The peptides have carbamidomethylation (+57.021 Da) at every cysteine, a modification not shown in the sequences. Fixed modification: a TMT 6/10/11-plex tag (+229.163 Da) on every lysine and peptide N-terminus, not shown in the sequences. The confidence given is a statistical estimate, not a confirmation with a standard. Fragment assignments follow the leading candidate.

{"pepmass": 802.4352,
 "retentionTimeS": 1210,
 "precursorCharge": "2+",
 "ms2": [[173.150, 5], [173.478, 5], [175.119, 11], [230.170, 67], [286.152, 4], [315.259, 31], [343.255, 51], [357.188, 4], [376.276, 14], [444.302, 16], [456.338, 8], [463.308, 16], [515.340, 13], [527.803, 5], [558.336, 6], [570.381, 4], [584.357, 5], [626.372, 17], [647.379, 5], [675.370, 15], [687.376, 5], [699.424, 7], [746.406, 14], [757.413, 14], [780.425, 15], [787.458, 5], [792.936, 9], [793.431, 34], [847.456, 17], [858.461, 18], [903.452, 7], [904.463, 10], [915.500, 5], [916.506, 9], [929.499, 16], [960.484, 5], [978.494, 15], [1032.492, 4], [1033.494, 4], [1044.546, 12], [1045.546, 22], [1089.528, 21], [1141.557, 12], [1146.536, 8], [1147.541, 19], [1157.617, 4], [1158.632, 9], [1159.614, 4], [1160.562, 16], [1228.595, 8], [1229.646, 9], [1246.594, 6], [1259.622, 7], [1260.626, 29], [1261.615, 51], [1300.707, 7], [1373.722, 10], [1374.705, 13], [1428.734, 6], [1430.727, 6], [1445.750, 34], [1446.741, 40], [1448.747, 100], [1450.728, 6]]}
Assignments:
* 376.28 = y1
* 463.31 = y2
* 626.37 = y3
* 757.41 = y4
* 858.46 = y5
* 929.50 = y6
* 1089.53 = y7
* 1160.56 = y8
* 1261.62 = y9
* 343.26 = b1
* 444.30 = b2
* 515.34 = b3
* 675.37 = b4
* 746.41 = b5
* 847.46 = b6
* 978.49 = b7
* 1141.56 = b8
* 1228.60 = b9
* 960.48 = b7-H2O
* 315.26 = a1
* 647.38 = a4
* 793.43 = precursor-H2O++
* 230.17 = intact tag
Possible peptides:
  ITACATMYSK 99%
PTMs: only the fixed ones
Chemical formula: C64[13C]8H120N14[15N]2O20S2
Monoisotopic mass: 1602.8515 Da
Precursor error: +2.7 ppm
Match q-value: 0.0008
Measured neutral mass: 1602.856 Da

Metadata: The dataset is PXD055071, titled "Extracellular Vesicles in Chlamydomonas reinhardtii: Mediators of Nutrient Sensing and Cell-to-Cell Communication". Taxon: Chlamydomonas reinhardtii. Cells grown in TAP or nitrogen-free TAP under continuous light at 25 °C; extracellular vesicles isolated from culture medium and proteins analysed by LC-MS/MS on an Orbitrap Fusion. The sample: material: extracellular vesicles from culture medium. For digestion, trypsin was used. The instrument in this experiment was Orbitrap Fusion; ions were fragmented by HCD.